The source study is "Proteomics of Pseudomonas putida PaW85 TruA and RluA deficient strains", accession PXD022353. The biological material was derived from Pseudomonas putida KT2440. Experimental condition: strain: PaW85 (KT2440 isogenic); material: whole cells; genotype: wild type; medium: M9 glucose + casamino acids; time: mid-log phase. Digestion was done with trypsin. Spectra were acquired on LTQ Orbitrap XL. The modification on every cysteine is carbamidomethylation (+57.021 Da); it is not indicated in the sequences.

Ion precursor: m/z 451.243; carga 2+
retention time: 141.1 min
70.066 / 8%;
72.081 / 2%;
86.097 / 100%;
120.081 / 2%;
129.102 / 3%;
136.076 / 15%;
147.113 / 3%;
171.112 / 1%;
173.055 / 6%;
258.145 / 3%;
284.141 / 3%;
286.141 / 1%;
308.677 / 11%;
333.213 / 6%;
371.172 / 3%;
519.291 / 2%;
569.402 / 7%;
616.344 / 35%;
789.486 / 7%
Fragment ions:
y(1) +K: 147.113
y(3) +SV: 333.213
y(4) +W: 519.291
y(5) +P: 616.344
y(5)(2+): 308.677
b(2) +DG: 173.055
b(3) +L: 286.141
y(1)-18: 129.102
a(3): 258.145
int(GL): 171.112
int(PW): 284.141
int(PWS): 371.172
imm. P: 70.066
imm. V: 72.081
imm. L/I: 86.097
Putative IDs: {"DGLPWSVK": "99%"}
Modifications: none | Formula: C42H64N10O12 | Matched intensity: 86% | Bond coverage: 5 of 7 | Taxon: Pseudomonas putida | Neutral mass: 900.471 Da